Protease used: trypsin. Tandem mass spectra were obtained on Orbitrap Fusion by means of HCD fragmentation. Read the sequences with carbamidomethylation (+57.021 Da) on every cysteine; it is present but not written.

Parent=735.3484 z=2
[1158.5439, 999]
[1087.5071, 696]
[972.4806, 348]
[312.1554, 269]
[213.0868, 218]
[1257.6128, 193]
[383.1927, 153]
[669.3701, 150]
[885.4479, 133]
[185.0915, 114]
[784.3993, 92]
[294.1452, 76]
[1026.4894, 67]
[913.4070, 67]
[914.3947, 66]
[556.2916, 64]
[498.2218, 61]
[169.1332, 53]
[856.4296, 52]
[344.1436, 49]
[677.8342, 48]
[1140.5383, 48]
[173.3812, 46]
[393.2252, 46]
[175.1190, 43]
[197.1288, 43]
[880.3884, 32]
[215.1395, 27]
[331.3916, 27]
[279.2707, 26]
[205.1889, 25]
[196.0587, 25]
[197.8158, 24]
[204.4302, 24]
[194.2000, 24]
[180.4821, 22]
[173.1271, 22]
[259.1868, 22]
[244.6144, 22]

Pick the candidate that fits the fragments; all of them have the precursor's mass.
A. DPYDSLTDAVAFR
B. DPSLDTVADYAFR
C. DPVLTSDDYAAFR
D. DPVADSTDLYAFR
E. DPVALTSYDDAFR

Choice D, DPVADSTDLYAFR. b and y ions matched to peaks: 5 for A, 7 for B, 7 for C, 15 for D and 9 for E.

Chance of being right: 99%
Identified fragments:
y10 1158.54
y9 1087.51
y8 972.48
b3 312.16
b2 213.09
y11 1257.61
b4 383.19
y5 669.37
y7 885.45
a2 185.09
y6 784.40
b3-H2O 294.15
y4 556.29
b5 498.22
int(PV-CO) 169.13
y12^2 677.83
y10-H2O 1140.54
y3 393.23
y1 175.12
int(PV) 197.13